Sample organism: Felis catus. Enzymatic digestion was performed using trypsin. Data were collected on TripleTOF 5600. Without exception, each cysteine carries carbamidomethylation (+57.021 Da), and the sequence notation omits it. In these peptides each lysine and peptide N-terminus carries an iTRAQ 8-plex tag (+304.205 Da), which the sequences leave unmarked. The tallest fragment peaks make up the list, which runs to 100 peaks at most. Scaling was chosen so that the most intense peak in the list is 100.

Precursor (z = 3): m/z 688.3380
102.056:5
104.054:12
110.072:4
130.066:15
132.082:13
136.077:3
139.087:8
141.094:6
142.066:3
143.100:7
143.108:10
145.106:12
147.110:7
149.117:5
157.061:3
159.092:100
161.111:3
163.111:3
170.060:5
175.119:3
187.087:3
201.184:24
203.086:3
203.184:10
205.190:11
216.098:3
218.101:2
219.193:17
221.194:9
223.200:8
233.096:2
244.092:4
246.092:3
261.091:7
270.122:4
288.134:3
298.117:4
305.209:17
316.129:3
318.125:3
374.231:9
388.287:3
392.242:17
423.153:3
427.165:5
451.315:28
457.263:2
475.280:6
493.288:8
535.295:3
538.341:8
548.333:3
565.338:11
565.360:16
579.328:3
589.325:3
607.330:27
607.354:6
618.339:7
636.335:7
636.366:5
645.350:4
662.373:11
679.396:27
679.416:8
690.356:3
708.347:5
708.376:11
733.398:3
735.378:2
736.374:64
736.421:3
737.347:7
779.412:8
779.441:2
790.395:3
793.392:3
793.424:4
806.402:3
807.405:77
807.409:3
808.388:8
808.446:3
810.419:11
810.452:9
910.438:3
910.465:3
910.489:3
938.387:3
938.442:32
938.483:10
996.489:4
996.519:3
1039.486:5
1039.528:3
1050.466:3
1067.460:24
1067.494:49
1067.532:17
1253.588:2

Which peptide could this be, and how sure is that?
STNEAMEWMNNK
Est. probability: 99%

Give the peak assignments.
104.054 Imm-M; 159.092 Imm-W; 216.098 TN internal; 233.096 ME-CO internal; 244.092 NE internal; 261.091 ME internal; 288.134 EW-CO internal; 298.117 EW-H2O internal; 305.209 cleaved tag; 316.129 EW internal; 318.125 WM internal; 392.242 b1; 451.315 y1; 475.280 b2-H2O; 493.288 b2; 548.333 y2-NH3; 565.360 y2; 579.328 a3; 589.325 b3-H2O; 607.330 b3; 662.373 y3-NH3; 679.396 y3; 708.376 a4; 736.374 b4; 779.412 a5; 790.395 b5-NH3; 793.424 y4-NH3; 807.409 b5; 938.442 b6; 996.519 y5; 1050.466 b7-NH3; 1067.494 b7

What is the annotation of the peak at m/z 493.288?
The peak at m/z 493.288 comes from b2, that is, the first 2 residues (ST), charge 1+.

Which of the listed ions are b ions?
b1, b2, b3, b4, b5, b6 and b7.

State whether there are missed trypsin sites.
None.